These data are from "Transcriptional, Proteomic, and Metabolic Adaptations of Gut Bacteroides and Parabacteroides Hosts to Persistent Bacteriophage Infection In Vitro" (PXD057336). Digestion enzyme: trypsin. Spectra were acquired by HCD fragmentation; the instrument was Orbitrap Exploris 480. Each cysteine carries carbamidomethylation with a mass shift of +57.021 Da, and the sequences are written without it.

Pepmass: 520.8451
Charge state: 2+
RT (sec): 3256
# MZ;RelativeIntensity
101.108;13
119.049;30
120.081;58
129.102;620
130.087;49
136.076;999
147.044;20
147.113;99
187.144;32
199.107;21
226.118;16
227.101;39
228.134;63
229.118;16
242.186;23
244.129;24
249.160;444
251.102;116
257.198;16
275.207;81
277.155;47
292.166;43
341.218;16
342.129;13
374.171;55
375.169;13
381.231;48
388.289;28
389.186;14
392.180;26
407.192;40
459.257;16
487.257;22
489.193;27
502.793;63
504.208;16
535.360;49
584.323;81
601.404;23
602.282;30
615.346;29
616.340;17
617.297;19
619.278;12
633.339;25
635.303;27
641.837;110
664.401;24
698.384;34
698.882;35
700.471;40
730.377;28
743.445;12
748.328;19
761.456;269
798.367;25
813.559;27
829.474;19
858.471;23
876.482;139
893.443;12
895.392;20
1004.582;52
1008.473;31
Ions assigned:
ion	m/z
y1 +K	147.113
y2 +K	275.207
y5 +VVQ	601.404
y6 +V	700.471
y7 +I	813.559
b2 +LN	228.134
b3 +I	341.218
y1-H2O	129.102
y1-NH3	130.087
y2-H2O	257.198
imm. K	101.108
Call: LNIVVVQKK
Est. probability: 70%